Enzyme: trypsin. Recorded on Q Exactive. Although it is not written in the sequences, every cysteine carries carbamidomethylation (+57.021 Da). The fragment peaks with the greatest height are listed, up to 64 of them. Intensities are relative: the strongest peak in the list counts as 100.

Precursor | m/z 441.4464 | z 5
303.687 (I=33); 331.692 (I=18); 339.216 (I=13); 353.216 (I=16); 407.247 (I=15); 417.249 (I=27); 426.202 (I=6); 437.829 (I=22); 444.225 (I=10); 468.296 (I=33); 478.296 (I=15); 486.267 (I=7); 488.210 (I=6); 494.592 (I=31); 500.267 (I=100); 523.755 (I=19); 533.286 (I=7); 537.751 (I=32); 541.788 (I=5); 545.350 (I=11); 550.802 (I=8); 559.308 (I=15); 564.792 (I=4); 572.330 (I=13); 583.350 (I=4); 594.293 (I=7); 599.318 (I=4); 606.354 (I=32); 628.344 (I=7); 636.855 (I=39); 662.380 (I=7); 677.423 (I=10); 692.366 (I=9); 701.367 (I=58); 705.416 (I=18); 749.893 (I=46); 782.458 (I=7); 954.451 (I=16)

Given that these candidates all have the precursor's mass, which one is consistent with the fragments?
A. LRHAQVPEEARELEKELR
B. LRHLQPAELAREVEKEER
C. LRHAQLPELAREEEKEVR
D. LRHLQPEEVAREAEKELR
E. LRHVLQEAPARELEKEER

A: LRHAQVPEEARELEKELR.

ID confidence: secure
Fragment assignments:
417.249	y3
545.350	y4
572.330	y9++
636.855	y10++
701.367	y11++
749.893	y12++
500.267	y12+++
533.286	y13+++
407.247	b3
478.296	b4
606.354	b5
705.416	b6
353.216	b6++
628.344	y10-NH3++
692.366	y11-H2O++
677.423	a6